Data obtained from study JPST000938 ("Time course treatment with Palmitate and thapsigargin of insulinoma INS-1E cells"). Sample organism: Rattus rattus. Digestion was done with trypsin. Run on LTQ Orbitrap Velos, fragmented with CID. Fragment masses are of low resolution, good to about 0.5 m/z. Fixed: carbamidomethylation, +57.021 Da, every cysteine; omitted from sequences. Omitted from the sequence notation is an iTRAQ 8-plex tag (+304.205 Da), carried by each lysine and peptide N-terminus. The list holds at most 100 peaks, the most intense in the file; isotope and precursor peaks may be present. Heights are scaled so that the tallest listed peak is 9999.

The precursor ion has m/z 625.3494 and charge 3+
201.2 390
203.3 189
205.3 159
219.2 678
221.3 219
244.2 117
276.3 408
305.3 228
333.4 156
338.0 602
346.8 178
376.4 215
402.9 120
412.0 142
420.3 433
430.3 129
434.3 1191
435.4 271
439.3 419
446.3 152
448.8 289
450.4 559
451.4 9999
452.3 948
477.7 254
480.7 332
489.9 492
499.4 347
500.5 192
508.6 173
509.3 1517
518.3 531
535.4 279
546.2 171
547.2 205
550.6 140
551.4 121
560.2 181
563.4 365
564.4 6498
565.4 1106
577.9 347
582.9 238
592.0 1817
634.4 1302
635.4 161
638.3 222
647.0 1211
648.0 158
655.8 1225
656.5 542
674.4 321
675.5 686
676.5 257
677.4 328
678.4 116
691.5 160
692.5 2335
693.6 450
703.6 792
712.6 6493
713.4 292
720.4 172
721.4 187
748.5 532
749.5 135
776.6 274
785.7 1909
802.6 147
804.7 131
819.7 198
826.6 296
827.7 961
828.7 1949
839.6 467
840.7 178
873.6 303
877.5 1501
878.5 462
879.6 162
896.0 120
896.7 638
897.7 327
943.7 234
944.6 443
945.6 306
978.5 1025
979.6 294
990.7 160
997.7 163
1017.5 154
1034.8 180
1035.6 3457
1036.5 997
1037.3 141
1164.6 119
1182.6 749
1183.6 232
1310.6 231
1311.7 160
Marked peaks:
- 451.4: y(1)
- 564.4: y(2)
- 692.5: y(3)
- 839.6: y(4)
- 420.3: y(4)²⁺
- 896.7: y(5)
- 448.8: y(5)²⁺
- 499.4: y(6)²⁺
- 434.3: b(1)
- 535.4: b(2)
- 634.4: b(3)
- 748.5: b(4)
- 877.5: b(5)
- 439.3: b(5)²⁺
- 978.5: b(6)
- 489.9: b(6)²⁺
- 1035.6: b(7)
- 1182.6: b(8)
- 592.0: b(8)²⁺
- 1310.6: b(9)
- 655.8: b(9)²⁺
- 712.6: b(10)²⁺
- 675.5: y(3)-NH3
- 509.3: b(7)-H2O²⁺
- 582.9: b(8)-H2O²⁺
- 647.0: b(9)-H2O²⁺
- 435.4: b(1) iso1
- 452.3: y(1) iso1
- 565.4: y(2) iso1
- 635.4: b(3) iso1
- 676.5: y(3)-NH3 iso1
- 693.6: y(3) iso1
- 749.5: b(4) iso1
- 840.7: y(4) iso1
- 878.5: b(5) iso1
- 897.7: y(5) iso1
- 1036.5: b(7) iso1
- 1183.6: b(8) iso1
- 1311.7: b(9) iso1
Potential peptides:
  ETVNETGFQLK (firm, 99%)
Chemical formula: C69[13C]14H136N20[15N]2O26; Monoisotopic mass: 1873.0407 Da; Share of listed intensity explained: 72%; Backbone bonds with an ion: 10 of 10; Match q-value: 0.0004; Measured neutral mass: 1873.026 Da